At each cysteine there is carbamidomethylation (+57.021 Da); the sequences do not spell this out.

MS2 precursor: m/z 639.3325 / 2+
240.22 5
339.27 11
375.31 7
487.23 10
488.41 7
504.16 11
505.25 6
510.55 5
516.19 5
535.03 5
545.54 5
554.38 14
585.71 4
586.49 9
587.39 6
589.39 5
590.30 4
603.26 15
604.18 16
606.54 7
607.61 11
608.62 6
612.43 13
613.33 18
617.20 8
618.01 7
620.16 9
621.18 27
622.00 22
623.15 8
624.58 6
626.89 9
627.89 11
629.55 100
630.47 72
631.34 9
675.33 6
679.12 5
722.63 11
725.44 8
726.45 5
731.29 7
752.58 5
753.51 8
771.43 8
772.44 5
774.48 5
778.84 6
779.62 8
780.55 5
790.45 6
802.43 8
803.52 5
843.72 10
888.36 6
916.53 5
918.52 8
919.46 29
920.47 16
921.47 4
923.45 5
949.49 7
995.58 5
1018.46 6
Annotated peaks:
mz,ion
375.31,y3+ +SLR
504.16,y4+ +E
603.26,y5+ +V
731.29,y6+ +Q
802.43,y7+ +A
949.49,y8+ +M[Oxidation]
554.38,y10++ +SA
675.33,b7+
774.48,b8+ +V
487.23,y4-NH3+
240.22,b3-H2O+
803.52,y7+ 13C
Best match: GLSAM[Oxidation]AQVESLR
Match probability: 99%
Precursor error: +4.6 ppm; Backbone bonds with an ion: 7 of 11; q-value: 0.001; Protein match: 40S ribosomal protein S3 (LINF_150017600, A0A6L0WV50); Neutral mass: 1276.650 Da; Order not fixed by the main ion series: G1-L2, S3-A4, S10-R12

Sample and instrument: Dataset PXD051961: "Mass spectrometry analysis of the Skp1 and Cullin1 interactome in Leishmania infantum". The sample derives from Leishmania infantum. Recorded for this sample: material: promastigote cells; genotype: 3xmyc-mCherry::CUL1 tagged; treatment: anti-myc pull-down, bait CUL1; extract: anti-myc immunoprecipitate, on-bead tryptic digest. Proteins were proteolysed with trypsin. MS instrument: LTQ Orbitrap Velos | fragmentation: CID. Fragments were measured at unit resolution, so match them within 0.5 m/z.